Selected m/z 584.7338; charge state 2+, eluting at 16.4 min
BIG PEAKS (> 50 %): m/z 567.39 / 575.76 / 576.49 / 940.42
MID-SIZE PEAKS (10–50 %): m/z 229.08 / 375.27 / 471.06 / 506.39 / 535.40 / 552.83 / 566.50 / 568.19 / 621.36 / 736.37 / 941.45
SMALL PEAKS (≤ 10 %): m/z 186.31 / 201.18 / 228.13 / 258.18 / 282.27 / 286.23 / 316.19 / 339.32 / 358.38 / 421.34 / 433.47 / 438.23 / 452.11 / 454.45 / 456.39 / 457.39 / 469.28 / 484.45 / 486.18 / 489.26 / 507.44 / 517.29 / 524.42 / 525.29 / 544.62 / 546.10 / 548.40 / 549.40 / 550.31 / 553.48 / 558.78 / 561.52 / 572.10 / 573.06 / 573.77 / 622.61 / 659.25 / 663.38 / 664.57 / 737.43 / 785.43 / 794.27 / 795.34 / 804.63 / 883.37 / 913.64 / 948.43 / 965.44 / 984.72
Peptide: VEGM[Oxidation]DDMGNGK
Est. probability: 99%
Mass error: -0.5 ppm
Explained intensity: 49%
Bond coverage: 8 of 10
Protein: Elongation factor G (fusA, A0A1M5ZRX4)
Position in protein: 643-653
Species: Butyrivibrio fibrisolvens
Precursor neutral mass: 1167.453 Da
Residues whose order the peaks leave open: G8-N9, G10-K11
Marked peaks:
575.76 → prec-H2O++
940.42 → y9+
941.45 → y9+ isotope
229.08 → b2+
736.37 → y7+
471.06 → y9++
375.27 → y4+
621.36 → y6+
506.39 → y5+
535.40 → y10++
548.40 → b5+
201.18 → a2+
663.38 → b6+
883.37 → y8+
507.44 → y5+ isotope
737.43 → y7+ isotope
948.43 → b9-NH3+
965.44 → b9+
794.27 → b7+
258.18 → a3+
664.57 → b6+ isotope
286.23 → b3+
489.26 → y5-NH3+

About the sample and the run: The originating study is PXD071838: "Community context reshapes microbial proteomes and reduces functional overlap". Protein cleavage by trypsin. Note that fragmentation was by CID. Fragment tolerance: 0.5 m/z.